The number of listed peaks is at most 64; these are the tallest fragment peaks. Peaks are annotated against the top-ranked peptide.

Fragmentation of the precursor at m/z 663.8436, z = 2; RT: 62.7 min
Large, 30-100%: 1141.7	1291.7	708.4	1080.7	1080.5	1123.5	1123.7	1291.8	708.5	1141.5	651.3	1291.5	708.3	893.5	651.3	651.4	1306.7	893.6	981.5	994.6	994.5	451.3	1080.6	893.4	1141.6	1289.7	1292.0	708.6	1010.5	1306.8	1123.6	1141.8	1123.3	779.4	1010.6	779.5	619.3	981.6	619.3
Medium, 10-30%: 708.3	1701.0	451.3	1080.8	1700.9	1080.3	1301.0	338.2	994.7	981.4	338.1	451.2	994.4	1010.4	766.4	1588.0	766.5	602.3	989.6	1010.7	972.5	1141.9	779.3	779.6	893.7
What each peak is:
| m/z | ion |
|---|---|
| 1141.7 | y10 |
| 708.4 | y6 |
| 651.3 | y5 |
| 893.5 | y8 |
| 994.6 | y9 |
| 451.3 | y3 |
| 779.4 | y7 |
| 619.3 | b6 |
| 338.2 | y2 |
| 602.3 | b6-NH3 |
| 989.6 | b10 |
| 972.5 | b10-NH3 |
Best candidate: GQFTNAGSIIYR - high
Theoretical neutral mass: 1325.6728 Da
Error: -0.1 ppm
Bonds covered: 8 of 11
From protein: Large ribosomal subunit protein bL27 (rpmA, Q6MT50)

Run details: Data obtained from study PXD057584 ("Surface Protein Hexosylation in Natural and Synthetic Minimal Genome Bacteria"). Organisms in this study: Mycoplasmoides genitalium G37 and Mycoplasma mycoides subsp. capri str. GM12. Sample conditions: strain: JCVI-Syn3A; material: membrane-enriched cell fraction; genotype: synthetic minimal genome; medium: SP4 medium with 3 mg/mL maltose; time: stationary phase; extract: trypsin/Lys-C digest, C18 cleanup. The peptides result from digestion with trypsin. Instrument: LTQ Orbitrap Velos Pro. Fragment tolerance: 0.5 m/z.